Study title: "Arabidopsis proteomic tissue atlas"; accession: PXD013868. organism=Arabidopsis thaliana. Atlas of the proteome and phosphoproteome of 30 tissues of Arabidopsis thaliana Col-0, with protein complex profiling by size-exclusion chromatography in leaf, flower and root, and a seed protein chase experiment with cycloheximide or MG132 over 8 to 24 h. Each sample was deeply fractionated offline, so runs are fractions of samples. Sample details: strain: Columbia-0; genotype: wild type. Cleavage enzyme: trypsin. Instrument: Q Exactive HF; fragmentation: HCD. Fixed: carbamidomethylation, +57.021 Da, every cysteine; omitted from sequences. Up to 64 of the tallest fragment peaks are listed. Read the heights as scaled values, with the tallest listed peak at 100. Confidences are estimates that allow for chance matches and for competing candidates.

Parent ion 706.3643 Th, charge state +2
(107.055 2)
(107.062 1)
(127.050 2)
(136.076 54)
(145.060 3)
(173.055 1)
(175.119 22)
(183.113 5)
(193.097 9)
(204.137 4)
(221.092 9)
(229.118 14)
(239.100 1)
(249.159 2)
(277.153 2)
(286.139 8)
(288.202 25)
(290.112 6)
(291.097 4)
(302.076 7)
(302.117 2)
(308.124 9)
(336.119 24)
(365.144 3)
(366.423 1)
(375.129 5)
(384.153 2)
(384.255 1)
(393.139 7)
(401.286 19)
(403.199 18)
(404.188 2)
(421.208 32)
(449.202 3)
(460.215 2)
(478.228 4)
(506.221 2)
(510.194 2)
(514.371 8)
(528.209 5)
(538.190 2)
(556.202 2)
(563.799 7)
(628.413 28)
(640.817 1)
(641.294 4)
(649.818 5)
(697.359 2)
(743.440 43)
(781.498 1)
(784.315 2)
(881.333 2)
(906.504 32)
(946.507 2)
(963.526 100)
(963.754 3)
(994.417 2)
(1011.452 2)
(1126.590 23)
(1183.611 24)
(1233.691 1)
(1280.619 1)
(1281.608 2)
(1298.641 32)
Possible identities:
1) LN(+0.98)GYGYDNLILR - 99%
Modified residues: deamidation on N2; Precursor mass error: -0.2 ppm; Bond coverage: 11 of 11; Measured neutral mass: 1410.714 Da
What each peak is:
(107.055 2) = ?
(107.062 1) = ?
(127.050 2) = ?
(136.076 54) = immonium Y
(145.060 3) = N(+0.98)G-CO internal
(173.055 1) = N(+0.98)G internal
(175.119 22) = y1
(183.113 5) = ?
(193.097 9) = GY-CO internal
(204.137 4) = ?
(221.092 9) = GY internal
(229.118 14) = b2
(239.100 1) = ?
(249.159 2) = ?
(277.153 2) = ?
(286.139 8) = b3
(288.202 25) = y2
(290.112 6) = ?
(291.097 4) = ?
(302.076 7) = ?
(302.117 2) = ?
(308.124 9) = ?
(336.119 24) = N(+0.98)GY internal
(365.144 3) = ?
(366.423 1) = ?
(375.129 5) = ?
(384.153 2) = YGY internal
(384.255 1) = ?
(393.139 7) = YDN internal
(401.286 19) = y3
(403.199 18) = ?
(404.188 2) = ?
(421.208 32) = a4
(449.202 3) = b4
(460.215 2) = ?
(478.228 4) = a5
(506.221 2) = b5
(510.194 2) = ?
(514.371 8) = y4
(528.209 5) = ?
(538.190 2) = ?
(556.202 2) = ?
(563.799 7) = y9++
(628.413 28) = y5
(640.817 1) = y11-H2O++
(641.294 4) = ?
(649.818 5) = y11++
(697.359 2) = p-H2O++
(743.440 43) = y6
(781.498 1) = ?
(784.315 2) = b7
(881.333 2) = b8-NH3
(906.504 32) = y7
(946.507 2) = y8-NH3
(963.526 100) = y8
(963.754 3) = ?
(994.417 2) = b9-NH3
(1011.452 2) = b9
(1126.590 23) = y9
(1183.611 24) = y10
(1233.691 1) = ?
(1280.619 1) = y11-H2O
(1281.608 2) = y11-NH3
(1298.641 32) = y11